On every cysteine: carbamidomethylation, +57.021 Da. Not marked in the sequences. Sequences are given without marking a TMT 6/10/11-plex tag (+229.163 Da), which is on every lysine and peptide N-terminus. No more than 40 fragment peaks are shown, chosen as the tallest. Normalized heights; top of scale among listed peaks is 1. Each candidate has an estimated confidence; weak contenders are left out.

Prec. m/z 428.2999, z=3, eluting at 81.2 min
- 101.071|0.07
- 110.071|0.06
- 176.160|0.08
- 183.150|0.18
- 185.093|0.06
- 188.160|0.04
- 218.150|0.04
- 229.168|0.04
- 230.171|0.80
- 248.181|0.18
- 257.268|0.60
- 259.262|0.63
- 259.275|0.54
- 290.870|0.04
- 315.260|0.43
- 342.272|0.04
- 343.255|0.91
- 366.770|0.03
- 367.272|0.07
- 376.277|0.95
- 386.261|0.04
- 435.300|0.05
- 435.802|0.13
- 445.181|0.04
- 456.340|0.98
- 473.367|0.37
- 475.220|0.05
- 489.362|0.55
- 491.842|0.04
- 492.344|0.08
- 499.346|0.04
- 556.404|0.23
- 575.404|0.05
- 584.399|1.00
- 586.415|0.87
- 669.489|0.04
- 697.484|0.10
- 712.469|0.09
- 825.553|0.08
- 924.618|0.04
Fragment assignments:
376.277 → y1
489.362 → y2
586.415 → y3
343.255 → b1
456.340 → b2
584.399 → b3
697.484 → b4
315.260 → a1
556.404 → a3
669.489 → a4
101.071 → Q immonium
230.171 → intact tag
Sequences that fit:
  ILQLPIK (confidence 99%)
Chemical formula: C56[13C]8H113N11[15N]2O13
Precursor mass error: -0.9 ppm
From protein: Homoserine dehydrogenase (hom, P19582)
Position in protein: 379-385
Species: Bacillus subtilis
Neutral mass: 1281.878 Da
Residues whose order the peaks leave open: none

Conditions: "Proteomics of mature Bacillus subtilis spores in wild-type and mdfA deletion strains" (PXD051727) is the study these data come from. Sample: Bacillus subtilis PY79. Sample details: strain: PY79; material: mature spores; extract: high pH reversed-phase peptide fraction; fraction: 8. Peptides were produced with trypsin as the protease. Instrument: Orbitrap Fusion.